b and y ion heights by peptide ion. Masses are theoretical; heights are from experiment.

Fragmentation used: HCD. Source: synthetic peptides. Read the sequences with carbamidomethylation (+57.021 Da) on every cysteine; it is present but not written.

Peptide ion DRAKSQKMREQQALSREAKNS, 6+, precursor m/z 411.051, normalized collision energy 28
* <106.0499, 120> = y1
* <220.0928, 130> = y2
* <272.1353, 70> = b2
* <279.6534, 50> = b5++
* <315.8360, 20> = b8+++
* <343.1725, 70> = b3
* <343.6826, 120> = b6++
* <348.1878, 50> = y3
* <352.6879, 90> = y6++
* <396.2039, 939> = y7++
* <407.7301, 130> = b7++
* <410.8839, 140> = b10+++
* <411.2178, 290> = y11+++
* <419.2249, 40> = y4
* <452.7460, 999> = y8++
* <453.5701, 659> = b11+++
* <454.2320, 270> = y12+++
* <471.2674, 90> = b4
* <488.2645, 380> = y9++
* <496.2563, 699> = b12+++
* <519.9353, 200> = b13+++
* <549.9459, 50> = y14+++
* <558.2994, 40> = b5
* <615.8222, 40> = b10++
* <679.8515, 70> = b11++
* <680.8444, 20> = y12++
* <743.8808, 40> = b12++
* <791.4006, 30> = y7

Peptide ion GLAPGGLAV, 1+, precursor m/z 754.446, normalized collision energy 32
* <171.1128, 50> = b2
* <189.1234, 60> = y2
* <242.1499, 70> = b3
* <302.2074, 20> = y3
* <396.2242, 589> = b5
* <453.2456, 100> = b6
* <513.3031, 999> = y6
* <566.3297, 130> = b7
* <584.3402, 140> = y7
* <637.3668, 70> = b8

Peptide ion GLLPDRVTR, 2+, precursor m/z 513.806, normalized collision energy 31
* <171.1128, 300> = b2
* <175.1190, 500> = y1
* <266.1717, 999> = y4++
* <284.1969, 100> = b3
* <372.2116, 500> = y6++
* <428.7536, 200> = y7++
* <743.4158, 300> = y6
* <852.4938, 200> = b8

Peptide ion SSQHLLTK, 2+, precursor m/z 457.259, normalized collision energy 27
* <147.1128, 809> = y1
* <175.0713, 390> = b2
* <248.1605, 779> = y2
* <306.1974, 60> = y5++
* <361.2445, 330> = y3
* <370.2267, 320> = y6++
* <413.7427, 929> = y7++
* <440.1888, 270> = b4
* <474.3286, 370> = y4
* <553.2729, 629> = b5
* <611.3875, 999> = y5
* <666.3569, 539> = b6
* <739.4461, 430> = y6
* <767.4046, 300> = b7
* <826.4781, 50> = y7

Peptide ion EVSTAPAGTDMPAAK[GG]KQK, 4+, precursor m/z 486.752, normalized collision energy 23
* <147.1128, 10> = y1
* <229.1183, 30> = b2
* <411.2203, 30> = y10+++
* <442.7693, 80> = y7++
* <486.2574, 999> = y13+++
* <488.2351, 80> = b5
* <508.2895, 60> = y8++
* <509.9364, 70> = y14+++
* <565.8030, 120> = y9++
* <572.6297, 20> = y16+++
* <585.2878, 20> = b6
* <616.3268, 90> = y10++
* <644.8375, 330> = y11++
* <656.3250, 10> = b7
* <680.3561, 150> = y12++
* <728.8824, 140> = y13++
* <764.4011, 30> = y14++
* <884.5312, 20> = y7

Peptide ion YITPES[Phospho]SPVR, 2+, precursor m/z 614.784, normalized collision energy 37
* <175.1190, 999> = y1
* <277.1547, 839> = b2
* <371.2401, 629> = y3
* <378.2024, 210> = b3
* <426.1866, 519> = y7++
* <625.2705, 180> = y5
* <851.3658, 410> = y7